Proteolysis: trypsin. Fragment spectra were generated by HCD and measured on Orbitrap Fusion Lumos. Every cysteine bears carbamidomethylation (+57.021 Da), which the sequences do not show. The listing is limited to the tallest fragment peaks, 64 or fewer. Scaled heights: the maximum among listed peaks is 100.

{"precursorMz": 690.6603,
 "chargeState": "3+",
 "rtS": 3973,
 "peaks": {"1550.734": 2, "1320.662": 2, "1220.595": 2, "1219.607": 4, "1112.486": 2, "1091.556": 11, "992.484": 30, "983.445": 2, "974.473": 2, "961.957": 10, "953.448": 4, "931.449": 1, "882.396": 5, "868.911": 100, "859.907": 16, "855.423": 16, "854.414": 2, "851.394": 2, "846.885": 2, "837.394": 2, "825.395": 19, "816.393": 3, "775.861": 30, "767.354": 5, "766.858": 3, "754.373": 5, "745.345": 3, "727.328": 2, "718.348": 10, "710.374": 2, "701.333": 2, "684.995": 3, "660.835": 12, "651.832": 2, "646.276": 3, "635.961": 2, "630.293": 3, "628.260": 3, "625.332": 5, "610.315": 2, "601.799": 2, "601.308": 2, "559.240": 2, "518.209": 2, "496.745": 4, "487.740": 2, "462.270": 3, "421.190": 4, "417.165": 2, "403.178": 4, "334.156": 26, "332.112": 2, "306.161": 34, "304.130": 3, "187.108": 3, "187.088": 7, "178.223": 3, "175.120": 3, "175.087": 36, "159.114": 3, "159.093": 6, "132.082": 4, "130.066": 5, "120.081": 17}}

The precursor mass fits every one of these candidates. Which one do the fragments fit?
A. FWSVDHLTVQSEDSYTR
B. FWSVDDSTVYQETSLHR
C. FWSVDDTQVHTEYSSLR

FWSVDDTQVHTEYSSLR, candidate C.

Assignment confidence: secure, 99%
Fragment matches:
868.911,y15++
306.161,a2
775.861,y13++
992.484,y8
334.156,b2
825.395,y14++
120.081,F immonium
855.423,y7
859.907,y15-H2O++
660.835,y11++
1091.556,y9
718.348,y12++
961.957,y16++
159.093,W immonium
754.373,y6
625.332,y5
767.354,y13-NH3++
496.745,y8++
421.190,b3
953.448,y16-NH3++
403.178,b3-H2O
1219.607,y10
816.393,y14-H2O++
766.858,y13-H2O++
175.120,y1
159.114,internal SV-CO
462.270,y4
187.108,internal SV
610.315,y10++
974.473,y8-H2O
417.165,internal SVDD
487.740,y8-H2O++
651.832,y11-H2O++
601.308,y10-H2O++
601.799,y10-NH3++
1320.662,y11
332.112,internal DDT